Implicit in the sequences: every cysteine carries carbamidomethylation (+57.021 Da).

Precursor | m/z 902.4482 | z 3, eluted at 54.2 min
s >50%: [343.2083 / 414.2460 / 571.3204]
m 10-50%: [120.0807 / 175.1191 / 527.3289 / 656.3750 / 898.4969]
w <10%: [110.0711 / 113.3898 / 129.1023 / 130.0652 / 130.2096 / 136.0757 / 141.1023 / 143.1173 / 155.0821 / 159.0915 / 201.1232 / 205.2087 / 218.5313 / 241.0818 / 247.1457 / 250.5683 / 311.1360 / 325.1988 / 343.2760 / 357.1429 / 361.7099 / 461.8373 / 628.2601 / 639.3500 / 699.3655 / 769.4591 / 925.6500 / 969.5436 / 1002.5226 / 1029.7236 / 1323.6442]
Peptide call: GAGPQLLEELDN(+0.98)APGSDAAELELAPAR, 50%; or GAGPQ(+0.98)LLEELDNAPGSDAAELELAPAR, 20%; or GAGPQLLEELDNAPGSDAAELELAPAR picked at isotope +1, 20%
Protein's organism: Homo sapiens | Neutral mass: 2704.323 Da
Fragment assignments under the best match:
y3	343.2083
y4	414.2460
y1	175.1191
y5	527.3289
y6	656.3750
y8	898.4969
y7	769.4591
internal PGSD	357.1429
y9	969.5436
y6-NH3	639.3500
y3-H2O	325.1988
internal GP	155.0821

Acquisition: Origin (species): Homo sapiens. Proteolytic enzyme: trypsin. Peptide fragmentation: HCD.